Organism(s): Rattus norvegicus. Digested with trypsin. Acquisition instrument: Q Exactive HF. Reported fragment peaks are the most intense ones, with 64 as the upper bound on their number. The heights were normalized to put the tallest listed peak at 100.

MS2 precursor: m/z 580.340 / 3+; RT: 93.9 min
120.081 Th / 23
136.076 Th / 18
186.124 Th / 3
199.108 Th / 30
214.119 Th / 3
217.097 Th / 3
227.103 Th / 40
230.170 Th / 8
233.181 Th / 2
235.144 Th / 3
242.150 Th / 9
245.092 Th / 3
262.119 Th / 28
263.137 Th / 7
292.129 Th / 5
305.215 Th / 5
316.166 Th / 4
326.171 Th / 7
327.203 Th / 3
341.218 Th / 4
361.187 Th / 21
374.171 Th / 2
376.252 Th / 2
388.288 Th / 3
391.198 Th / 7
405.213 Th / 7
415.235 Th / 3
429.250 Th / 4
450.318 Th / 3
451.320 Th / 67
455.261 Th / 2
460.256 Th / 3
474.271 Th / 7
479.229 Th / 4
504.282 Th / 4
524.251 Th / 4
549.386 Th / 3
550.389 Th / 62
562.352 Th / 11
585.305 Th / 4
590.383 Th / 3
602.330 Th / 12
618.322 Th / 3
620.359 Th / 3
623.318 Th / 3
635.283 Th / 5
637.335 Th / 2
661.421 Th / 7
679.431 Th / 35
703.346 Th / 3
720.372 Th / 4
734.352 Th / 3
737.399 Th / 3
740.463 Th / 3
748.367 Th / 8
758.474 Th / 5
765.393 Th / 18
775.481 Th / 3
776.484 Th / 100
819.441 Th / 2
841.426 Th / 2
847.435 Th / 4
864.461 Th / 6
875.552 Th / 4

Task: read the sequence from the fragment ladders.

The precursor appears at m/z 580.340 with charge 3+; its neutral mass is 1737.998 Da.

The y series is read from the C-terminus and starts from water plus a proton (19.018):
y1 451.320: +432.302 = K(+304.21)
y2 550.389: +99.069 = V
y3 679.431: +129.042 = E
y4 776.484: +97.053 = P
y5 875.552: +99.068 = V
Subtracting the last y ion from MH+: 863.45 = a stretch that the mass alone does not identify

Start at 1.007 (a proton) and follow the b series from the N-terminus:
b2 262.119: +261.112 = possibly F + N
b3 361.187: +99.068 = V
b4 474.271: +113.084 = L/I
b5 602.330: +128.059 = Q
b6 765.393: +163.063 = Y
b7 864.461: +99.068 = V

Together the steps give <261.112>VLQYVVPEVK(tmtpro), with each open stretch written as its mass. Each L may be isoleucine.

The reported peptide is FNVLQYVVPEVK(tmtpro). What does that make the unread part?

FN accounts for the 261.112 gap (calc. 261.111).
Calculated mass 1737.999 Da; observed 1737.998 Da.

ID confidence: 99%
Peak identities: 120.081 -> imm. F; 136.076 -> imm. Y; 186.124 -> int(NV-CO); 199.108 -> int(PE-CO); 214.119 -> int(NV); 227.103 -> int(PE); 235.144 -> int(YV-CO); 242.150 -> int(LQ); 245.092 -> b2-NH3; 262.119 -> b2; 263.137 -> int(YV); 292.129 -> int(QY); 305.215 -> intact tag; 326.171 -> int(VPE); 327.203 -> int(NVL); 341.218 -> int(VLQ); 361.187 -> b3; 391.198 -> int(QYV); 405.213 -> int(LQY); 451.320 -> y1; 455.261 -> int(NVLQ); 474.271 -> b4; 504.282 -> int(VLQY); 550.389 -> y2; 585.305 -> b5-NH3; 602.330 -> b5; 661.421 -> y3-H2O; 679.431 -> y3; 737.399 -> a6; 748.367 -> b6-NH3; 758.474 -> y4-H2O; 765.393 -> b6; 776.484 -> y4; 847.435 -> b7-NH3; 864.461 -> b7; 875.552 -> y5